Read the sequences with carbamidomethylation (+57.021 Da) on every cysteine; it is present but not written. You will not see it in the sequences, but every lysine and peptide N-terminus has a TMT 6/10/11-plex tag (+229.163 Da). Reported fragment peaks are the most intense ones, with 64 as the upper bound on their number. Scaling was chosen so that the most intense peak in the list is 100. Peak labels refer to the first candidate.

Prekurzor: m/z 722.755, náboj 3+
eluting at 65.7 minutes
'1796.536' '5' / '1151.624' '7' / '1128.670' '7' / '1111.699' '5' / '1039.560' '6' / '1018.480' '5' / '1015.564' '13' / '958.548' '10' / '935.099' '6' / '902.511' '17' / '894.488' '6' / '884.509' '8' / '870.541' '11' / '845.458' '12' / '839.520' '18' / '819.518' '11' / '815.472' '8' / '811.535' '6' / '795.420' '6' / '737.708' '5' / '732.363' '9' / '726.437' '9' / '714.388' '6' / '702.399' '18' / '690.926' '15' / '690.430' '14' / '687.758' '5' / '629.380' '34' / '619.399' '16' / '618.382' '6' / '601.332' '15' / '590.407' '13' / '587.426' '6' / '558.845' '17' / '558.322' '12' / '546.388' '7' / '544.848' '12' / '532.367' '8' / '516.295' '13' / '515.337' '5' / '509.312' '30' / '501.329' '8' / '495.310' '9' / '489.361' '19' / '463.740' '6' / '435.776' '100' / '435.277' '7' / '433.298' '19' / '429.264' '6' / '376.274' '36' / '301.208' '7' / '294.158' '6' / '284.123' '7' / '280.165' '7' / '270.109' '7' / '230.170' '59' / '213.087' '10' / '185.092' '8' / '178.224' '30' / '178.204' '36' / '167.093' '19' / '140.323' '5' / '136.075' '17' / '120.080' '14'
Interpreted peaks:
376.27 y1 +K
433.30 y2 +G
532.37 y3 +V
619.40 y4 +S
690.43 y5 +A
902.51 y7 +PD
301.21 b1 +A
429.26 b2 +Q
516.30 b3 +S
629.38 b4 +L
726.44 b5 +P
839.52 b6 +L
515.34 y3-NH3
884.51 y7-H2O
270.11 internal GPD
284.12 internal PDA
230.17 tag ion
Best candidate: AQSLPLPSLAGPDASVGK (confidence 0.99)
PTMs: only the fixed ones; Cleavages seen: 12 of 17; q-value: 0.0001; Species: Mus musculus; Measured neutral mass: 2165.243 Da

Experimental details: Biological source: Mus musculus. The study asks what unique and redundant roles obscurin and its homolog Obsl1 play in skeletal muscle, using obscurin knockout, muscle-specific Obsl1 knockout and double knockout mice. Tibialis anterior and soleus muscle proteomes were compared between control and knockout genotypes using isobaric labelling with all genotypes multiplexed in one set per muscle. Sample details: run type: fraction series; material: tibialis anterior muscle. Proteins were proteolysed with trypsin. Fragmentation by HCD; spectra measured on LTQ Orbitrap Elite.